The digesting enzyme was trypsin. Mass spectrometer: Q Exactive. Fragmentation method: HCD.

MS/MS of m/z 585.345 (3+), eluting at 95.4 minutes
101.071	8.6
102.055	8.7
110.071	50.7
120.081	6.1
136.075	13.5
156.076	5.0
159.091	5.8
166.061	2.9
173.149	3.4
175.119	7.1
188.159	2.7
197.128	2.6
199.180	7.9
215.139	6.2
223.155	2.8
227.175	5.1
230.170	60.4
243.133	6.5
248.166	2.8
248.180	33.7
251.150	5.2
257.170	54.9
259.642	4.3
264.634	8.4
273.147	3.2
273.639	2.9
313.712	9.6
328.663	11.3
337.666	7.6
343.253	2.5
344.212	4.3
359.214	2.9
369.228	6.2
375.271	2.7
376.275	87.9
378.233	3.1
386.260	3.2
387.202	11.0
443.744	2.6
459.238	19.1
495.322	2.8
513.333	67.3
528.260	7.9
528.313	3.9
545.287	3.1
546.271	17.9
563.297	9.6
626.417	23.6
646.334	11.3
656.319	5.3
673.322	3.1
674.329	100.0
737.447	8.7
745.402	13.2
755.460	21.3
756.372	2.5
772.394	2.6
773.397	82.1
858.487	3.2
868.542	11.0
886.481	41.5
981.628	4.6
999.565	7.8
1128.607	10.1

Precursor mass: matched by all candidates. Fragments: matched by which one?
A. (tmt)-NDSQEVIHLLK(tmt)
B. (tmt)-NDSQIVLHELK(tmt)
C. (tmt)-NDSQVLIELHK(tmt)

(tmt)-NDSQVLIELHK(tmt), labeled C. The counts of b and y ions that match are 5 for A, 10 for B and 17 for C.

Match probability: 99%
Marked peaks: b4+ (674.33) | y1+ (376.28) | b5+ (773.40) | y2+ (513.33) | cleaved tag (230.17) | y2++ (257.17) | immonium H (110.07) | b6+ (886.48) | y3+ (626.42) | y4+ (755.46) | b2+ (459.24) | b3+ (546.27) | a5+ (745.40) | a4+ (646.33) | y5+ (868.54) | b8+ (1128.61) | y3++ (313.71) | y4-H2O+ (737.45) | immonium E (102.06) | immonium Q (101.07) | b3-H2O+ (528.26) | LI-CO internal (199.18) | b7+ (999.57) | IE internal (243.13) | y4-H2O++ (369.23) | IE-CO internal (215.14) | b4-H2O+ (656.32) | LH internal (251.15) | LI internal (227.18) | y6+ (981.63) | b1+ (344.21) | a6+ (858.49) | y4++ (378.23) | LH-CO internal (223.16) | y2-H2O+ (495.32) | b5-NH3+ (756.37)